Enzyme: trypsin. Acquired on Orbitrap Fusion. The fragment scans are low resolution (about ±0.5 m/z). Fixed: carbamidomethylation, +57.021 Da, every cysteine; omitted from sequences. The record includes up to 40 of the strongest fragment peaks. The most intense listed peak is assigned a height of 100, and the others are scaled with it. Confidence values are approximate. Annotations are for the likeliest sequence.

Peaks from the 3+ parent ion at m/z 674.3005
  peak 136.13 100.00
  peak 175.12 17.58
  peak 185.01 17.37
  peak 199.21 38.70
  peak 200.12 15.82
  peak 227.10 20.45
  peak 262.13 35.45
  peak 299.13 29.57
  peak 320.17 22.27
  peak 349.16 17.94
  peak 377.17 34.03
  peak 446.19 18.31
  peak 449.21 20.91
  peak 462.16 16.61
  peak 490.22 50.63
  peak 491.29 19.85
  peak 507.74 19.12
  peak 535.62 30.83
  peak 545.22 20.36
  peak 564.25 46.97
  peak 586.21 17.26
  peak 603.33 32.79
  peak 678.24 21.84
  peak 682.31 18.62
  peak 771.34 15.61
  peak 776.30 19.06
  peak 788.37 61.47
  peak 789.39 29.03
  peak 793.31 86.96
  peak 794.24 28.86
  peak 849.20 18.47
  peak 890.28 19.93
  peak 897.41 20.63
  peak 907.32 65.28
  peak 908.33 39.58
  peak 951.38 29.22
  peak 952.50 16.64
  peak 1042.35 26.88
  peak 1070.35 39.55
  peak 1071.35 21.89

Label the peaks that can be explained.
y2 262.13; y3 377.17; y4 490.22; y5 603.33; y7 788.37; y8 951.38; b2 320.17; b3 449.21; b4 564.25; b5 678.24; b6 793.31; b7 907.32; b8 1070.35; b8²⁺ 535.62; y5-NH3 586.21; y7-NH3 771.34; b6-NH3 776.30; b7-NH3 890.28; imm. Y 136.13; y4 isotope 491.29; y7 isotope 789.39; b6 isotope 794.24; b7 isotope 908.33; y8 isotope 952.50; b8 isotope 1071.35

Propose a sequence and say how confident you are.
RYEDNDNYYNAIIDDK
Confidence in the match: 0.99

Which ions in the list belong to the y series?
y2, y3, y4, y5, y7 and y8.

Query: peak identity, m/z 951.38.
Peak at m/z 951.38, assigned y8: the last 8 residues (YNAIIDDK), charge 1+.

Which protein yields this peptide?
Uncharacterized protein (Tery_1726, Q114T5), residues 133 to 148.

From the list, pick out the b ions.
b2, b3, b4, b5, b6, b7 and b8.